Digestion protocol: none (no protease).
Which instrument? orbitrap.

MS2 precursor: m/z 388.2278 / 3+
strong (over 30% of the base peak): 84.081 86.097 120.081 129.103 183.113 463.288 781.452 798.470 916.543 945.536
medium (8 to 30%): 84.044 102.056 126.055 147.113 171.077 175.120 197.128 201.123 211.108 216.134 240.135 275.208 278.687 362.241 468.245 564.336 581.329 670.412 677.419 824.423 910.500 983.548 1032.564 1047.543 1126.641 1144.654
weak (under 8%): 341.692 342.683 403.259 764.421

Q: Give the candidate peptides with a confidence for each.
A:
  EVEKITTSKK, probability 0.99

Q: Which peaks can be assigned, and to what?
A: 84.044 (Imm-E-18), 84.081 (Imm-K-17), 86.097 (Imm-L/I), 102.056 (a1), 129.103 (y1-18), 147.113 (y1), 201.123 (a2), 211.108 (b2-18), 275.208 (y2), 341.692 (b6-18^2), 362.241 (y3), 403.259 (y7^2), 463.288 (y4), 468.245 (b4-18), 564.336 (y5), 581.329 (b5-18), 677.419 (y6), 916.543 (y8-18)

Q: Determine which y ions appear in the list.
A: y1, y2, y3, y4, y5, y6 and y7.